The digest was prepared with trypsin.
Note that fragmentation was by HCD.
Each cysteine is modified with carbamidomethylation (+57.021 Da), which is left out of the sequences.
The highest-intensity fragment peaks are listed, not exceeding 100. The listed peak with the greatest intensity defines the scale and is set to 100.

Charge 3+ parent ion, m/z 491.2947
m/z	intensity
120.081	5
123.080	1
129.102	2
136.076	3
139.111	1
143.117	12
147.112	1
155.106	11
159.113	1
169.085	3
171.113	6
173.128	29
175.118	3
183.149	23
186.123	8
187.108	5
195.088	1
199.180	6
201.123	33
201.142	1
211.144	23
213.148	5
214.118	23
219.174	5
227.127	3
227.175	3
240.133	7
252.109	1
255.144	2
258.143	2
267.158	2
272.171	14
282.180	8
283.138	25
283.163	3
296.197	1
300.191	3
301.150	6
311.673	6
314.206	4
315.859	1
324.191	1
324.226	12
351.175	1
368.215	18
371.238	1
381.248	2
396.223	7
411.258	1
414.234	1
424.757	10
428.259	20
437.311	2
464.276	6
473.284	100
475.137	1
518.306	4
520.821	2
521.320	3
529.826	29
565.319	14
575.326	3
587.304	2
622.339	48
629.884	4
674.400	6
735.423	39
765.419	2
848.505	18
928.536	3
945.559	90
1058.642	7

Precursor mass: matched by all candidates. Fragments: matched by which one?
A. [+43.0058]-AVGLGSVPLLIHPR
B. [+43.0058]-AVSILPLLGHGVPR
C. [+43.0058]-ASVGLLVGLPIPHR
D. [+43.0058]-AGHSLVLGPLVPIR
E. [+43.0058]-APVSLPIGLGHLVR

Choice B, [+43.0058]-AVSILPLLGHGVPR. Tally of matched b and y ions: 4 for A, 21 for B, 2 for C, 1 for D and 1 for E.

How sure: almost certain, 99%
Ions assigned: 143.117 = internal LG-CO; 159.113 = internal VS-CO; 171.113 = internal LG; 173.128 = internal SI-CO; 175.118 = y1; 183.149 = internal LP-CO; 186.123 = y3^2+; 187.108 = internal VS; 195.088 = internal GH; 199.180 = internal IL-CO; 201.123 = internal SI; 211.144 = internal LP; 214.118 = b2; 227.175 = internal IL; 252.109 = internal GHG; 255.144 = y2-NH3; 272.171 = y2; 282.180 = internal VSI-H2O; 283.138 = b3-H2O; 283.163 = y5^2+; 296.197 = internal SIL-H2O; 300.191 = internal VSI; 301.150 = b3; 311.673 = y6^2+; 314.206 = internal SIL; 324.226 = internal ILP; 351.175 = internal GHGV; 368.215 = y7^2+; 371.238 = y3; 381.248 = internal PLLG; 396.223 = b4-H2O; 411.258 = internal SILP; 414.234 = b4; 424.757 = y8^2+; 428.259 = y4; 437.311 = internal ILPL; 473.284 = y9^2+; 518.306 = internal PLLGH; 529.826 = y10^2+; 565.319 = y5; 575.326 = internal PLLGHG; 622.339 = y6; 629.884 = y12^2+; 735.423 = y7; 848.505 = y8; 928.536 = y9-NH3; 945.559 = y9; 1058.642 = y10